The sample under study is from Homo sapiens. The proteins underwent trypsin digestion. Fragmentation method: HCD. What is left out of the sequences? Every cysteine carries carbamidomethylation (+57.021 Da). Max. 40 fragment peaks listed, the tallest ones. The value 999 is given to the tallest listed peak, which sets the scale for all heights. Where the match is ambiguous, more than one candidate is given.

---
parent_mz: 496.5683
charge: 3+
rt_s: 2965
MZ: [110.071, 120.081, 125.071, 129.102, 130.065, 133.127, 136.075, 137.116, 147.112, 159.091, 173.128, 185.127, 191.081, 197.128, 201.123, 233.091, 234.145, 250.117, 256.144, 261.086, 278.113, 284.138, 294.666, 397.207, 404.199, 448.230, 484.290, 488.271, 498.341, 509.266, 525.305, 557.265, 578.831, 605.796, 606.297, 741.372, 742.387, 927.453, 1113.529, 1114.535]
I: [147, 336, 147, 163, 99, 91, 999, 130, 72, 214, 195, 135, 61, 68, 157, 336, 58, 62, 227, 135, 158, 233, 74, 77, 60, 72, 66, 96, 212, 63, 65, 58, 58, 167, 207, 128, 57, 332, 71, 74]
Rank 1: YNPWWTDKYSK
Conf.: 0.99
Lower-ranked matches: none close
Monoisotopic mass: 1486.6881 Da; Precursor mass error: -3.4 ppm; Source protein: Protein SHQ1 homolog (SHQ1, Q6PI26); Protein positions: 215-225; Measured neutral mass: 1486.683 Da
Explained peaks: Imm-Y 136.075, y(7) 927.453, int. PW 284.138, int. PW-CO 256.144, Imm-W 159.091, y(9) 2+ 13C 606.297, y(9) 2+ 605.796, y(1)-H2O 129.102, b(2) 278.113, b(2)-NH3 261.086, y(6) 741.372, y(3) 397.207, y(8) 13C 1114.535, y(1) 147.112, y(8) 1113.529, y(4) 525.305, a(2) 250.117, y(9) 3+ 404.199, y(8) 2+ 557.265, y(2) 234.145